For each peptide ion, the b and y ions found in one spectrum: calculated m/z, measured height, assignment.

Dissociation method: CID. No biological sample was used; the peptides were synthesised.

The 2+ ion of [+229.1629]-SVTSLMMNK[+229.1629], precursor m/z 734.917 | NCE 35
```text
317.2022(470) (b1)
376.2757(360) (y1)
416.2707(510) (b2)
490.3187(580) (y2)
517.3184(430) (b3)
576.8195(60) (y8^2)
604.3503(550) (b4)
621.3591(830) (y3)
717.4344(850) (b5)
752.3997(1000) (y4)
848.4749(750) (b6)
865.4837(420) (y5)
952.5157(630) (y6)
979.5154(410) (b7)
1053.5634(980) (y7)
1093.5583(260) (b8)
1152.6318(410) (y8)
```

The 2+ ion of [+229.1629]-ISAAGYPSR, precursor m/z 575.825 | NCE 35
```text
175.1190(120) (y1)
262.1510(10) (y2)
343.2543(440) (b1)
359.2037(150) (y3)
430.2863(180) (b2)
501.3234(280) (b3)
522.2671(90) (y4)
579.2885(10) (y5)
629.3820(360) (b5)
650.3256(200) (y6)
721.3628(160) (y7)
792.4453(940) (b6)
808.3948(1000) (y8)
889.4981(10) (b7)
976.5301(210) (b8)
```

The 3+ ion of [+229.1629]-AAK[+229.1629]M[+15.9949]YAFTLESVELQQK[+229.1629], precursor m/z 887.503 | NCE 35
```text
301.2073(11) (b1)
365.2548(21) (b3^2)
373.2421(11) (y4^2)
376.2757(355) (y1)
438.7725(21) (b4^2)
487.2976(129) (y6^2)
504.3343(548) (y2)
520.3041(54) (b5^2)
555.8228(97) (b6^2)
629.3569(204) (b7^2)
632.3929(731) (y3)
651.8770(11) (y9^2)
679.8808(194) (b8^2)
729.5023(32) (b3)
736.4228(452) (b9^2)
745.4769(613) (y4)
775.9350(11) (y11^2)
800.9441(709) (b10^2)
811.4536(11) (y12^2)
844.4601(452) (b11^2)
874.5195(624) (y5)
876.5377(75) (b4)
893.9943(54) (b12^2)
958.5156(742) (b13^2)
973.5880(237) (y6)
1015.0577(1000) (b14^2)
1039.6011(11) (b5)
1060.6200(419) (y7)
1079.0869(946) (b15^2)
1110.6382(118) (b6)
1143.1162(645) (b16^2)
1145.1318(75) (y15^2)
1180.6504(43) (y16^2)
1189.6626(280) (y8)
1257.7065(43) (b7)
1302.7467(108) (y9)
1358.7543(32) (b8)
1403.7943(75) (y10)
1471.8384(21) (b9)
1550.8628(54) (y11)
1600.8810(32) (b10)
1621.8999(11) (y12)
```

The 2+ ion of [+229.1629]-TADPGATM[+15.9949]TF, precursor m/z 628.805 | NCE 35
```text
267.1339(369) (y2)
331.2179(31) (b1)
402.2550(215) (b2)
414.1693(215) (y3)
515.2170(446) (y4)
517.2819(1000) (b3)
586.2542(77) (y5)
614.3347(77) (b4)
671.3562(400) (b5)
740.3284(692) (y7)
742.3933(800) (b6)
843.4410(385) (b7)
855.3553(185) (y8)
926.3924(15) (y9)
990.4764(708) (b8)
1091.5240(31) (b9)
```

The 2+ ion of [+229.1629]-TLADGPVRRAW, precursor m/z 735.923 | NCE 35
```text
331.2179(10) (b1)
421.2432(60) (y7^2)
432.2354(20) (y3)
444.3019(20) (b2)
515.3391(20) (b3)
598.3591(40) (b9^2)
630.3660(1000) (b4)
633.8776(80) (b10^2)
687.4049(10) (y5)
841.4791(930) (y7)
```

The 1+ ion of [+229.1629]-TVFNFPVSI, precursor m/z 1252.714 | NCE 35
```text
415.2551(10) (y4)
430.2863(90) (b2)
562.3235(10) (y5)
577.3547(150) (b3)
691.3976(550) (b4)
838.4661(1000) (b5)
935.5188(70) (b6)
1034.5873(310) (b7)
1121.6193(250) (b8)
```

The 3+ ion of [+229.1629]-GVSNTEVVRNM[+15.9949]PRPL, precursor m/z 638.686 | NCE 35
```text
549.3160(1000) (y9^2)
629.3439(1000) (y5)
716.8745(500) (b11^2)
817.4253(1000) (b6)
```

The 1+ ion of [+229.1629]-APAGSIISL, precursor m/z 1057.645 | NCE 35
```text
301.2073(40) (b1)
398.2601(40) (b2)
469.2972(70) (b3)
526.3187(70) (b4)
613.3507(340) (b5)
726.4348(720) (b6)
757.4454(590) (y8)
839.5188(1000) (b7)
926.5508(500) (b8)
```

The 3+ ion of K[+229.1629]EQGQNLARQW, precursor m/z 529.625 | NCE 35
```text
205.0972(80) (y1)
244.1575(20) (b2^2)
245.1321(10) (y3^2)
308.1868(30) (b3^2)
333.1557(50) (y2)
336.6975(50) (b4^2)
394.2141(50) (y6^2)
400.7268(90) (b5^2)
457.7483(220) (b6^2)
458.2434(90) (y7^2)
486.7541(170) (y8^2)
487.3078(170) (b2)
489.2568(150) (y3)
514.2903(1000) (b7^2)
549.8089(140) (b8^2)
550.7834(70) (y9^2)
560.2939(300) (y4)
615.3663(70) (b3)
627.8594(220) (b9^2)
672.3878(20) (b4)
673.3780(90) (y5)
691.8887(760) (b10^2)
787.4210(80) (y6)
800.4464(30) (b5)
914.4893(10) (b6)
972.5010(20) (y8)
```

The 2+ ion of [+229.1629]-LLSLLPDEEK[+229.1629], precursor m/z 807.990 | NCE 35
```text
343.2543(160) (b1)
376.2757(130) (y1)
456.3383(170) (b2)
505.3183(110) (y2)
543.3704(210) (b3)
634.3609(430) (y3)
656.4544(430) (b4)
749.3879(40) (y4)
769.5385(850) (b5)
846.4406(1000) (y5)
959.5247(280) (y6)
981.6182(240) (b7)
1072.6088(110) (y7)
1110.6608(50) (b8)
1159.6407(230) (y8)
1239.7034(60) (b9)
1272.7249(170) (y9)
```

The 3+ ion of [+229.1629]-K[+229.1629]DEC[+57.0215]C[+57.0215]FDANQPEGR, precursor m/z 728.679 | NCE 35
```text
232.1404(50) (y2)
294.2177(10) (b1^2)
351.7312(230) (b2^2)
416.2525(80) (b3^2)
458.2358(100) (y4)
496.2678(30) (b4^2)
576.2831(120) (b5^2)
586.2944(20) (y5)
587.4281(20) (b1)
649.8173(60) (b6^2)
700.3373(50) (y6)
702.4550(50) (b2)
707.3308(1000) (b7^2)
742.8494(80) (b8^2)
771.3744(400) (y7)
799.8708(190) (b9^2)
863.9001(320) (b10^2)
886.4013(80) (y8)
912.4265(10) (b11^2)
976.9478(140) (b12^2)
1005.4585(80) (b13^2)
1033.4697(50) (y9)
1193.5004(30) (y10)
1353.5310(20) (y11)
1482.5736(50) (y12)
1484.6914(20) (b8)
1597.6006(10) (y13)
1598.7344(10) (b9)
```

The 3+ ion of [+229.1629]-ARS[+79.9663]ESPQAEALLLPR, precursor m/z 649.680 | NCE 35
```text
229.1579(30) (b2^2)
272.1717(50) (y2)
301.2073(30) (b1)
312.6570(50) (b3^2)
377.1783(40) (b4^2)
385.2558(70) (y3)
406.2554(50) (y7^2)
420.6943(140) (b5^2)
457.3084(20) (b2)
469.2207(70) (b6^2)
498.3398(90) (y4)
505.8033(50) (y9^2)
533.2500(110) (b7^2)
554.3297(160) (y10^2)
568.7686(70) (b8^2)
597.8457(40) (y11^2)
611.4239(1000) (y5)
633.2899(120) (b9^2)
662.3670(20) (y12^2)
668.8084(110) (b10^2)
682.4610(120) (y6)
725.3505(130) (b11^2)
745.8661(10) (y13^2)
753.3494(20) (b4)
781.8925(120) (b12^2)
811.5036(110) (y7)
838.4345(70) (b13^2)
840.3814(50) (b5)
882.5407(110) (y8)
886.9609(90) (b14^2)
1010.5993(30) (y9)
1107.6521(210) (y10)
1194.6841(30) (y11)
1323.7267(10) (y12)
```

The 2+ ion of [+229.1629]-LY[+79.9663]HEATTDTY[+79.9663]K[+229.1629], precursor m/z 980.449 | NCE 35
```text
343.2543(60) (b1)
376.2757(120) (y1)
586.2839(90) (b2)
619.3054(80) (y2)
720.3531(600) (y3)
723.3428(100) (b3)
809.3254(50) (y10^2)
835.3800(140) (y4)
852.3854(270) (b4)
923.4225(1000) (b5)
936.4277(190) (y5)
1024.4702(40) (b6)
1037.4753(110) (y6)
1108.5125(190) (y7)
1125.5179(30) (b7)
1237.5551(20) (y8)
1240.5448(450) (b8)
1374.6140(50) (y9)
1584.6222(20) (b10)
1617.6437(20) (y10)
```